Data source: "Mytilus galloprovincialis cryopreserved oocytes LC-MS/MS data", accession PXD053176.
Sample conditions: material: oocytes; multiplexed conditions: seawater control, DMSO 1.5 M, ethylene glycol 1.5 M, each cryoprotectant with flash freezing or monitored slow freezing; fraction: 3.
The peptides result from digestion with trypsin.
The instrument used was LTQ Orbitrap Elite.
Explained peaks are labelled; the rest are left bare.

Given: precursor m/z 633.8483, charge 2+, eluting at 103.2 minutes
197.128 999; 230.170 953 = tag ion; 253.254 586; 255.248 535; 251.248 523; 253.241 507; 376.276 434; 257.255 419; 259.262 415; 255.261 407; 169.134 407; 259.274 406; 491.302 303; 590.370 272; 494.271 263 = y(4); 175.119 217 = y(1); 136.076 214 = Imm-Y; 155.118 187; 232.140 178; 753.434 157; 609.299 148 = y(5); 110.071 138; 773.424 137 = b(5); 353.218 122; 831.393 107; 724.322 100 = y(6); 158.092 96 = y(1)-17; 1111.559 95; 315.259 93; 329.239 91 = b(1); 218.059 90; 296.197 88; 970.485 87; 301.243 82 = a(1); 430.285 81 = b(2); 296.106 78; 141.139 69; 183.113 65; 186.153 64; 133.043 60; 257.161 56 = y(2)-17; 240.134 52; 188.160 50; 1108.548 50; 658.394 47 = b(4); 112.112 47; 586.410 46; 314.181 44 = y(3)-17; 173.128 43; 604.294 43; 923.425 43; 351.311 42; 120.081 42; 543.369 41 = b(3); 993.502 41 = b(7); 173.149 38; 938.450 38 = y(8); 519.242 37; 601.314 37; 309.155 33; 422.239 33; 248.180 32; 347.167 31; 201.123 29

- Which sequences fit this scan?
    [TMT6plex]-VTIN[Deamidated]DYGVR (99%)

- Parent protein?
  Citrate transport protein (MGAL_10B017470, A0A8B6GQ82), residues 83 to 91.

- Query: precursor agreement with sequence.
  By calculation the m/z is 633.8482, which means an error of +0.2 ppm.

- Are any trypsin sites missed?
  No missed sites.

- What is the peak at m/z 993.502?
  m/z 993.502: b(7), the first 7 residues (VTINDYG), charge 1+.